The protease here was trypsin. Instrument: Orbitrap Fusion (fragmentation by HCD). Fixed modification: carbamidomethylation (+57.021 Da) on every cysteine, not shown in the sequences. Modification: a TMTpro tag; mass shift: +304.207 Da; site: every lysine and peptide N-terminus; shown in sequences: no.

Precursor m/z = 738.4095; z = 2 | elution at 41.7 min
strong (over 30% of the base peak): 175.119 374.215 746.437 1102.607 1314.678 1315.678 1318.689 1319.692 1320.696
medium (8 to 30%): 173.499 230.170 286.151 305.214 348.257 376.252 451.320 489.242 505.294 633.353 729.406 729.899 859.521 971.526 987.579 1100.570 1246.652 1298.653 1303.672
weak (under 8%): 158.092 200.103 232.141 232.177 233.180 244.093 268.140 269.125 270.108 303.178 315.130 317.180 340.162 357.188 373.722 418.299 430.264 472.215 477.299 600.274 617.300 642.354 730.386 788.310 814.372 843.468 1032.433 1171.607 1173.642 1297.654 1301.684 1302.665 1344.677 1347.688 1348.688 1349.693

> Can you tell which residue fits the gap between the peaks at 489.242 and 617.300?
A difference of 128.058 is observed; it matches glutamine (Q), residue mass 128.059.

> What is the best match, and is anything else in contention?
AEQLLQDAQR
Confidence in the match: 99%

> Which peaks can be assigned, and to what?
158.09	y1-17
175.12	y1
200.10	int. AQ
244.09	int. QD
286.15	y2-17
303.18	y2
305.21	cleaved tag
315.13	int. QDA
348.26	a1
357.19	y3-17
374.22	y3
376.25	b1
472.22	y4-17
477.30	a2
489.24	y4
505.29	b2
600.27	y5-17
617.30	y5
633.35	b3
729.41	precursor-18^2
729.90	precursor-17^2
730.39	y6
746.44	b4
843.47	y7
859.52	b5
971.53	y8
987.58	b6
1100.57	y9
1102.61	b7
1173.64	b8